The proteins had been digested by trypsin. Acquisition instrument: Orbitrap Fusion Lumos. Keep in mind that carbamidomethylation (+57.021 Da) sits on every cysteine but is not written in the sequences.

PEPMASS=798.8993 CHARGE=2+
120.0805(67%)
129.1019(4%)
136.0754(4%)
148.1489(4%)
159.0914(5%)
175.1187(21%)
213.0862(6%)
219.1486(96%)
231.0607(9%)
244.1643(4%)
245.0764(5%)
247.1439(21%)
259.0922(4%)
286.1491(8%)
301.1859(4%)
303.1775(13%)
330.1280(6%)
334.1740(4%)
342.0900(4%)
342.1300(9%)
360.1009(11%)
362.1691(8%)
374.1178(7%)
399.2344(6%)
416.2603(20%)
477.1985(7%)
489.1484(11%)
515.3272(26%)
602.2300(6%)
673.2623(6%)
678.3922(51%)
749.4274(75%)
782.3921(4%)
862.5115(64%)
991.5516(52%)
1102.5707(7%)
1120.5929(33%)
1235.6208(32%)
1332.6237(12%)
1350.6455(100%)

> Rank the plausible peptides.
FVDDEELAYVIQR - 0.99

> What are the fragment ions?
{"120.0805": "Imm-F", "136.0754": "Imm-Y", "175.1187": "y1", "219.1486": "a2", "231.0607": "internal DD", "245.0764": "internal DE", "247.1439": "b2", "259.0922": "internal EE", "286.1491": "y2-NH3", "303.1775": "y2", "330.1280": "internal VDD", "334.1740": "a3", "342.0900": "internal DDE-H2O", "360.1009": "internal DDE", "362.1691": "b3", "374.1178": "internal DEE", "399.2344": "y3-NH3", "416.2603": "y3", "477.1985": "b4", "489.1484": "internal DDEE", "515.3272": "y4", "678.3922": "y5", "749.4274": "y6", "862.5115": "y7", "991.5516": "y8", "1120.5929": "y9", "1235.6208": "y10", "1332.6237": "y11-H2O", "1350.6455": "y11"}

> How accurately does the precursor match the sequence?
Theoretical m/z 798.8988; mass error +0.6 ppm.

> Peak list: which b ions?
b2, b3 and b4.